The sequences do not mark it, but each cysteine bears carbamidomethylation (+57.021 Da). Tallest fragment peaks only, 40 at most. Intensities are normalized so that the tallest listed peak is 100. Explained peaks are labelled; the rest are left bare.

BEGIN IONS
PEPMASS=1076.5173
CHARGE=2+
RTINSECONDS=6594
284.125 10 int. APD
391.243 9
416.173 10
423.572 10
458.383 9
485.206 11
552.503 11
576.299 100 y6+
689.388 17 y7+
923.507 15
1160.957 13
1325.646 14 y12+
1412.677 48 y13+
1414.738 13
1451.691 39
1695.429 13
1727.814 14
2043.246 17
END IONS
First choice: AAPDASNISFM(+15.99)EVNLPSTGSK (60%) / something else (40%)
Precursor neutral mass: 2151.020 Da

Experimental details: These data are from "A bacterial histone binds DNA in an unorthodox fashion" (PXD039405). Conditions of this sample: organism: Bdellovibrio bacteriovorus; material: cells; extract: whole cell extract; method: Q Exactive, HCD, 120 min gradient. The digesting enzyme was trypsin. The peptide ions were fragmented by HCD.